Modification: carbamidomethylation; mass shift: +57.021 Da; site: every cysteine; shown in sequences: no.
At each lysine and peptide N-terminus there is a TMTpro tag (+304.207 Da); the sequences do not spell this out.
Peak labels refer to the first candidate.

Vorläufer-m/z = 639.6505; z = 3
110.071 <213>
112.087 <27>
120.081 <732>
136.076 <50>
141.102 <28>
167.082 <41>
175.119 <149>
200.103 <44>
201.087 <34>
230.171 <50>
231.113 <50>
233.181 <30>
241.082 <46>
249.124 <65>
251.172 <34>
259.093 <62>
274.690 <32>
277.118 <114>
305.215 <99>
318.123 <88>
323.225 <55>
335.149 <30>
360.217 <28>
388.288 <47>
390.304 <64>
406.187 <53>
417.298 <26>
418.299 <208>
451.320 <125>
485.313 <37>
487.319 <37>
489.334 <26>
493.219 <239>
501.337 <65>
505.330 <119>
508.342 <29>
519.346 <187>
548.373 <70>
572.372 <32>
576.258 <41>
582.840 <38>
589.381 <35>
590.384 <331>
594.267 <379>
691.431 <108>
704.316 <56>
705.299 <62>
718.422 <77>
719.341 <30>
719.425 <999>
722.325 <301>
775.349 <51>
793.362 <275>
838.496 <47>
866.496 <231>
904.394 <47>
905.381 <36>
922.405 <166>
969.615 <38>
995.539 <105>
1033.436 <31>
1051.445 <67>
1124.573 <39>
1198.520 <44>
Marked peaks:
- 175.119: y1
- 335.149: y2
- 406.187: y3
- 493.219: y4
- 594.267: y5
- 722.325: y6
- 793.362: y7
- 922.405: y8
- 1051.445: y9
- 1198.520: y10
- 418.299: b1
- 519.346: b2
- 590.384: b3
- 719.425: b4
- 866.496: b5
- 995.539: b6
- 1124.573: b7
- 318.123: y2-17
- 576.258: y5-18
- 704.316: y6-18
- 705.299: y6-17
- 775.349: y7-18
- 904.394: y8-18
- 905.381: y8-17
- 1033.436: y9-18
- 501.337: b2-18
- 572.372: b3-18
- 390.304: a1
- 691.431: a4
- 838.496: a5
- 200.103: int AQ
- 201.087: int AE
- 241.082: int EE-18
- 249.124: int EF-28
- 259.093: int EE
- 277.118: int EF
- 112.087: R-17 immonium
- 120.081: F immonium
- 305.215: cleaved tag
Call: LTAEFEEAQTSACR (confident)
Modified residues: only the fixed ones
Bonds covered: 13 of 13
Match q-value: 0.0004
Protein: Ribosome-binding protein 1 (RRBP1, Q9P2E9)
Location: 1311-1324
Organism: Homo sapiens
Observed mass: 1915.930 Da
Order not shown by the fragments: none

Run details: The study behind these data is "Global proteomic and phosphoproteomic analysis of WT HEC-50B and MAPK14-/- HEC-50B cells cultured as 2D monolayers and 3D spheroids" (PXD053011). The sample derives from Homo sapiens. Sample details: strain: HEC-50B; material: cells; time: 12 days culture; extract: phosphopeptides (Fe-NTA enrichment); mixed conditions: wild type and MAPK14 knockout, 2D monolayer and 3D spheroid; fraction: 2. The protein sample was treated with trypsin for digestion. MS instrument: Orbitrap Exploris 480 | fragmentation: HCD.